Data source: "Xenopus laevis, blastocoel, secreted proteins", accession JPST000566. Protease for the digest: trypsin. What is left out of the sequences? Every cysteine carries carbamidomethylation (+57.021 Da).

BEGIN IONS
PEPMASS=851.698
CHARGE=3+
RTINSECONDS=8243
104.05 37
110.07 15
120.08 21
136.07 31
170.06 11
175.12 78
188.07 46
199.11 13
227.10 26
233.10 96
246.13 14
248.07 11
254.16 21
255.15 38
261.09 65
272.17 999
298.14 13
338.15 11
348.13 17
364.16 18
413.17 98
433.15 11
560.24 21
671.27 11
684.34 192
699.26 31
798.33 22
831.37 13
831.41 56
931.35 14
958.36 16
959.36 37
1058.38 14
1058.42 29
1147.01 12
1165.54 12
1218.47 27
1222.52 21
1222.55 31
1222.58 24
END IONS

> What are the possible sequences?
1) MESCNAEHVCIGGGGYFPEADPR	99%

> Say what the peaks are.
imm. M = 104.05; imm. H = 110.07; imm. F = 120.08; imm. Y = 136.07; y1 = 175.12; int PE-CO = 199.11; int PE = 227.10; a2 = 233.10; int SC = 248.07; y2-H2O = 254.16; y2-NH3 = 255.15; b2 = 261.09; y2 = 272.17; int PEA = 298.14; int AEH = 338.15; b3 = 348.13; int PEAD = 413.17; int SCNA = 433.15; y6 = 684.34; y7 = 831.41; a8 = 931.35; b8 = 959.36; b9 = 1058.42; y21++ = 1147.01; y11 = 1165.54; b10 = 1218.47; y12 = 1222.55

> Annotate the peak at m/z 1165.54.
m/z: 1165.54 | Ion: y11 | Description: the last 11 residues (GGGYFPEADPR), charge 1+